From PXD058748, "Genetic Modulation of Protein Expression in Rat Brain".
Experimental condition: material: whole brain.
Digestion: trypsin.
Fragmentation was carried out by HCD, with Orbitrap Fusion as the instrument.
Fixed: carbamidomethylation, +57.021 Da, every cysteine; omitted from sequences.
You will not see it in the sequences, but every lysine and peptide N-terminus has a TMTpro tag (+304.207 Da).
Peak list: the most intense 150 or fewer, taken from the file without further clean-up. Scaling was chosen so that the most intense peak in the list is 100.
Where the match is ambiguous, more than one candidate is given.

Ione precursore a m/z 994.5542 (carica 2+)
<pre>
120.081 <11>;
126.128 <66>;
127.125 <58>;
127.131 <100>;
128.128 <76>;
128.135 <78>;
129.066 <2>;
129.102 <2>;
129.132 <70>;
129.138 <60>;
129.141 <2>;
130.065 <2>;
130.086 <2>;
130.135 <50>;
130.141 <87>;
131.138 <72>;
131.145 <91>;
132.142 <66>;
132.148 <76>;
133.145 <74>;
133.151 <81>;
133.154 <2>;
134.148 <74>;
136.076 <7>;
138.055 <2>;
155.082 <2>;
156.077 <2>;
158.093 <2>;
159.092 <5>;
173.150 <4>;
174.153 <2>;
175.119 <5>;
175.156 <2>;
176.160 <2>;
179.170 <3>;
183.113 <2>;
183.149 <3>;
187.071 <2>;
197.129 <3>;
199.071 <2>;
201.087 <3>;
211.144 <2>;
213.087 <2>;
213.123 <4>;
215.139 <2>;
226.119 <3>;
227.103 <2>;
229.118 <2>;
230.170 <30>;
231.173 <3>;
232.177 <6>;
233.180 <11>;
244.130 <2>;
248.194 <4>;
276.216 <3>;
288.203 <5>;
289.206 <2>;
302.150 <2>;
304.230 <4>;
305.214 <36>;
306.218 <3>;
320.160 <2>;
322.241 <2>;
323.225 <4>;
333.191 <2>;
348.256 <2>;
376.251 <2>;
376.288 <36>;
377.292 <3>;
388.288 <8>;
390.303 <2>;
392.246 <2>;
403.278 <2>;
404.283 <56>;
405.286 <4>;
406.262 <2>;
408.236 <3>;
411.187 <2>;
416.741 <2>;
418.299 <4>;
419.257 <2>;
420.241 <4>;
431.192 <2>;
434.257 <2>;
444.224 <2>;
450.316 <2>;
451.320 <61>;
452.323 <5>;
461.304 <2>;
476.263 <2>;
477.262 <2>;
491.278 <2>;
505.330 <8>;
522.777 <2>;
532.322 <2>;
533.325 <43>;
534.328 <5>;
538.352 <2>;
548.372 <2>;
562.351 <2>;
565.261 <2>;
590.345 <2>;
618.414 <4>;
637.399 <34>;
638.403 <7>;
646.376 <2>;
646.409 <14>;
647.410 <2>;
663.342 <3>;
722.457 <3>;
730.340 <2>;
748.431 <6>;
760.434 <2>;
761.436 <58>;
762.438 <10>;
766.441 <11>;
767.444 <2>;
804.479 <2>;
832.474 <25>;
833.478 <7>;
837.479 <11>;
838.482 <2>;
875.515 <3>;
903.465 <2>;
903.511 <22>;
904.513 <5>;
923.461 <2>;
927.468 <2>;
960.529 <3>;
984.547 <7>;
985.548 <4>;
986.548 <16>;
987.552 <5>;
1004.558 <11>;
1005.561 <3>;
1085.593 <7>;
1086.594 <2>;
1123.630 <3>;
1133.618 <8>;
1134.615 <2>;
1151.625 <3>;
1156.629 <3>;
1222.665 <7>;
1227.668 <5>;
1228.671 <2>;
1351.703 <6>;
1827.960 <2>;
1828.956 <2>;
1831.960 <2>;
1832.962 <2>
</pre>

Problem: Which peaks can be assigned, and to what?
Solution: 451.320 [y1 +K]; 637.399 [y2 +W]; 766.441 [y3 +E]; 837.479 [y4 +A]; 984.547 [y5 +F]; 1085.593 [y6 +T]; 1156.629 [y7 +A]; 1227.668 [y8 +A]; 404.283 [b1 +V]; 533.325 [b2 +E]; 646.409 [b3 +L]; 761.436 [b4 +D]; 832.474 [b5 +A]; 903.511 [b6 +A]; 1004.558 [b7 +T]; 1151.625 [b8 +F]; 1222.665 [b9 +A]; 1351.703 [b10 +E]; 748.431 [y3-H2O]; 663.342 [y9-NH3²⁺]; 986.548 [b7-H2O]; 1133.618 [b8-H2O]; 376.288 [a1]; 505.330 [a2]; 618.414 [a3]; 804.479 [a5]; 875.515 [a6]; 1123.630 [a8]; 187.071 [internal-DA]; 201.087 [internal-AE]; 226.119 [internal-AAT-H2O]; 229.118 [internal-LD]; 244.130 [internal-AAT]; 302.150 [internal-ATF-H2O]; 320.160 [internal-ATF]; 120.081 [imm(F)]; 159.092 [imm(W)]; 305.214 [intact tag]; 126.128 [reporter ion]; 127.125 [reporter ion]; 127.131 [reporter ion]; 128.128 [reporter ion]; 128.135 [reporter ion]; 129.132 [reporter ion]; 129.138 [reporter ion]; 129.141 [reporter ion]; 130.135 [reporter ion]; 130.141 [reporter ion]; 131.138 [reporter ion]; 131.145 [reporter ion]; 132.142 [reporter ion]; 132.148 [reporter ion]; 133.145 [reporter ion]; 133.151 [reporter ion]; 133.154 [reporter ion]; 134.148 [reporter ion]; 306.218 [intact tag iso1]; 377.292 [a1 iso1]; 405.286 [b1 iso1]; 452.323 [y1 iso1]; 534.328 [b2 iso1]; 638.403 [y2 iso1]; 647.410 [b3 iso1]; 762.438 [b4 iso1]; 767.444 [y3 iso1]; 833.478 [b5 iso1]; 838.482 [y4 iso1]; 904.513 [b6 iso1]; 985.548 [y5 iso1]; 987.552 [b7-H2O iso1]; 1005.561 [b7 iso1]; 1086.594 [y6 iso1]; 1134.615 [b8-H2O iso1]; 1228.671 [y8 iso1]

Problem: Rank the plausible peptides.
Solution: {"VELDAATFAEWK": "secure, 99%"}

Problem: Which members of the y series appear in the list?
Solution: y1, y2, y3, y4, y5, y6, y7 and y8.